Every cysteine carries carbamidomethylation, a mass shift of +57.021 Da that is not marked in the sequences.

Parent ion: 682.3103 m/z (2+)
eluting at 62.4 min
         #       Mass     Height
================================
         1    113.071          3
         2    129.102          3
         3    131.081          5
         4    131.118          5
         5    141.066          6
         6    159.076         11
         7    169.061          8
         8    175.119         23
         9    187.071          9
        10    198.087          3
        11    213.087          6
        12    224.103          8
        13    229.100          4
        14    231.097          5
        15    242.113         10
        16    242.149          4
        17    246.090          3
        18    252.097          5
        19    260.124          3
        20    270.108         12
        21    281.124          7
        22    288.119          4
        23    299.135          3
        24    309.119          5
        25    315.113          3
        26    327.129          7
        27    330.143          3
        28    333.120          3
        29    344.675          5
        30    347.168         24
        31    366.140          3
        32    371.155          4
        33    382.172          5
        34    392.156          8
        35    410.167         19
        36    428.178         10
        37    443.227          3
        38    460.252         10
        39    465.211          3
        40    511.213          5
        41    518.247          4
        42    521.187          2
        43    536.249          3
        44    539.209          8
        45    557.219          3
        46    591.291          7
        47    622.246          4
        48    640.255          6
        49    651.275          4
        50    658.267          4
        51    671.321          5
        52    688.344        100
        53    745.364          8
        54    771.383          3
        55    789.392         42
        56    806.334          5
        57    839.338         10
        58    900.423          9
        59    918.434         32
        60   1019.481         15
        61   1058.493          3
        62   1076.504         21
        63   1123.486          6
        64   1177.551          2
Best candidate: EGTGTETPMIGDR (confidence 0.99)
Modifications: none
Monoisotopic mass: 1362.6085 Da
Bond coverage: 10 of 12
Source protein: Peptidyl-prolyl cis-trans isomerase FKBP4 (Fkbp4, P30416)
Species: Mus musculus
Peak annotations: 175.119 = y1; 347.168 = y3; 460.252 = y4; 591.291 = y5; 688.344 = y6; 344.675 = y6^2+; 789.392 = y7; 918.434 = y8; 1019.481 = y9; 1076.504 = y10; 1177.551 = y11; 187.071 = b2; 288.119 = b3; 330.143 = y3-NH3; 443.227 = y4-NH3; 671.321 = y6-NH3; 771.383 = y7-H2O; 900.423 = y8-H2O; 1058.493 = y10-H2O; 169.061 = b2-H2O; 270.108 = b3-H2O; 327.129 = b4-H2O; 428.178 = b5-H2O; 557.219 = b6-H2O; 658.267 = b7-H2O; 159.076 = a2; 260.124 = a3; 213.087 = int(TE-H2O); 229.100 = int(PM); 231.097 = int(TE)
Further peaks fit a co-eluting peptide: LQGNIGMDACASK, 2+, precursor 682.82. Ions: 242.149 = b2; 465.211 = y4; 536.249 = y5; 651.275 = y6; 839.338 = y8; 1123.486 = y11

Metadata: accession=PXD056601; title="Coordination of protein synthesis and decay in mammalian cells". The sample was taken from Mus musculus. Protein digestion was performed with trypsin. Peptides were fragmented with HCD and the spectra were recorded on Orbitrap Exploris 480.